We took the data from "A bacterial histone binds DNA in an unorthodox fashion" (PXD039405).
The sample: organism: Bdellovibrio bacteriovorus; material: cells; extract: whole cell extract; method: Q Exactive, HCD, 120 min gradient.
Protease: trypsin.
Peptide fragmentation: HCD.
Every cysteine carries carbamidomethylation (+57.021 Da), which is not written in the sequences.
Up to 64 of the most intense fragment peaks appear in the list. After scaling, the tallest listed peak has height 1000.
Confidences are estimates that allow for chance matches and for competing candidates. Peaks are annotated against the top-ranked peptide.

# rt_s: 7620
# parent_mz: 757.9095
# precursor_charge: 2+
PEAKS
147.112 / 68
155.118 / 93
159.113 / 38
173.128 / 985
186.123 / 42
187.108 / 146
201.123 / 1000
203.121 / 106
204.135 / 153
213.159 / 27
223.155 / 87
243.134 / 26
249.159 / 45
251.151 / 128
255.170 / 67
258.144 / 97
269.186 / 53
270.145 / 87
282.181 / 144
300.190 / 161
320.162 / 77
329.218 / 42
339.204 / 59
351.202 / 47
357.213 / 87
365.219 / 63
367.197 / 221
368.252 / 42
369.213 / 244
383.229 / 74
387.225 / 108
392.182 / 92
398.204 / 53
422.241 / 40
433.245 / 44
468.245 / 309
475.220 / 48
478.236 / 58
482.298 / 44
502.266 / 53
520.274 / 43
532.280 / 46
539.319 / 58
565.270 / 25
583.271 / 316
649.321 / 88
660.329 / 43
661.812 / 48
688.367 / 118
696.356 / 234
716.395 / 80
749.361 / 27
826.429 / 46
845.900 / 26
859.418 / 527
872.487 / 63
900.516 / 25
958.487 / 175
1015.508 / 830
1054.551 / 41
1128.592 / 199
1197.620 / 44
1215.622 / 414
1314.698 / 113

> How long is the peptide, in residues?
Length: 14 residues.

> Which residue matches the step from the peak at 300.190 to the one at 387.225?
The observed gap, 87.035, agrees with the residue mass of serine (S), 87.032.

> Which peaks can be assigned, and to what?
147.112 is y1, 173.128 is a2, 186.123 is y2-18, 187.108 is y2-17, 201.123 is b2, 204.135 is y2, 213.159 is internal LV, 258.144 is internal SLG, 282.181 is b3-18, 300.190 is b3, 320.162 is internal GVY, 357.213 is internal VSLG, 367.197 is y3, 369.213 is b4-18, 387.225 is b4, 392.182 is internal YLD, 433.245 is internal LGVY, 468.245 is y4, 482.298 is b5-18, 539.319 is b6-18, 583.271 is y5, 696.356 is y6, 859.418 is y7, 958.487 is y8, 1015.508 is y9, 1128.592 is y10, 1197.620 is y11-18, 1215.622 is y11, 1314.698 is y12

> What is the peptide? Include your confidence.
SLVSLGVYLDTYGK
Match probability: 0.99
Competing matches: none

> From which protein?
Heat-shock protein Hsp33 (B9G79_12500, A0A1Z3NA44, Bdellovibrio bacteriovorus), residues 156 to 169; number of other genes with the same peptide: 1.

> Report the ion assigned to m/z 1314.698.
The signal at m/z 1314.698 corresponds to y12, namely the last 12 residues (VSLGVYLDTYGK), charge 1+.

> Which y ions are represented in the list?
y1, y2, y3, y4, y5, y6, y7, y8, y9, y10, y11 and y12.